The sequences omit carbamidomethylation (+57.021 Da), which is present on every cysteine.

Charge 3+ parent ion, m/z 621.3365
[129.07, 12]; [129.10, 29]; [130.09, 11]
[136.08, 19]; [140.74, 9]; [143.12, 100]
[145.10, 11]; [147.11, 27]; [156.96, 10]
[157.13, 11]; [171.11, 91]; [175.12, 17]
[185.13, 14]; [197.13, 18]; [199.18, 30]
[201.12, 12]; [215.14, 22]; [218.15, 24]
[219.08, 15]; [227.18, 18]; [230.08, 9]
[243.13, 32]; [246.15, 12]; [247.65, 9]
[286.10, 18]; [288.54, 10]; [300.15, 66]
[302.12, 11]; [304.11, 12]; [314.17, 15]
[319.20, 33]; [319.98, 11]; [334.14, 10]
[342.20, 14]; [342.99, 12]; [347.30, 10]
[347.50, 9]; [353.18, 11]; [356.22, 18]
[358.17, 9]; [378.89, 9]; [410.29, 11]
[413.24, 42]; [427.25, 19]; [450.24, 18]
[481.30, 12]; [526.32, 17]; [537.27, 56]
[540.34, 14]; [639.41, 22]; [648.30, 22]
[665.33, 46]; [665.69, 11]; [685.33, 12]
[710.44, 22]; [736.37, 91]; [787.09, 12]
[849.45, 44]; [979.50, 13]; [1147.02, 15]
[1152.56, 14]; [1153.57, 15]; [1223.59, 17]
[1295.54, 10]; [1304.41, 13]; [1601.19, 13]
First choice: AVELLLASSEIAQSMTAK
Est. probability: 0.99
Other contenders: none in contention
Modifications: none
Calculated monoisotopic mass: 1860.9867 Da
Mass error: +0.5 ppm
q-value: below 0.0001
Neutral mass: 1860.988 Da
Fragment matches:
  129.10 y1-H2O+
  130.09 y1-NH3+
  143.12 a2+
  147.11 y1+
  157.13 int(LA-CO)
  171.11 b2+
  185.13 int(LA)
  199.18 int(LL-CO)
  201.12 y2-NH3+
  215.14 int(EL-CO)
  218.15 y2+
  219.08 int(SM)
  227.18 int(LL)
  243.13 int(EL)
  286.10 int(SSE-H2O)
  300.15 b3+
  304.11 int(SSE)
  314.17 int(EIA)
  319.20 y3+
  342.20 int(VEL)
  356.22 int(ELL)
  413.24 b4+
  450.24 y4+
  526.32 b5+
  537.27 y5+
  639.41 b6+
  648.30 y6-NH3+
  665.33 y6+
  710.44 b7+
  736.37 y7+
  849.45 y8+
  1152.56 y11+
  1153.57 y11+ isotope
  1223.59 y12+

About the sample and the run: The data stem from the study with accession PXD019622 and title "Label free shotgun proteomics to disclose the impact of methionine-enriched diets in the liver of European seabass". Species sampled: Dicentrarchus labrax. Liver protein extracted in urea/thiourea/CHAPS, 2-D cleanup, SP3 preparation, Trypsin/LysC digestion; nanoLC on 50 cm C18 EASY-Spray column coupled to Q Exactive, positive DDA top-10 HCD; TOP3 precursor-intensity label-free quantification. Conditions of this sample: material: liver; time: 85 days of feeding. Digest: trypsin. The instrument in this experiment was Q Exactive.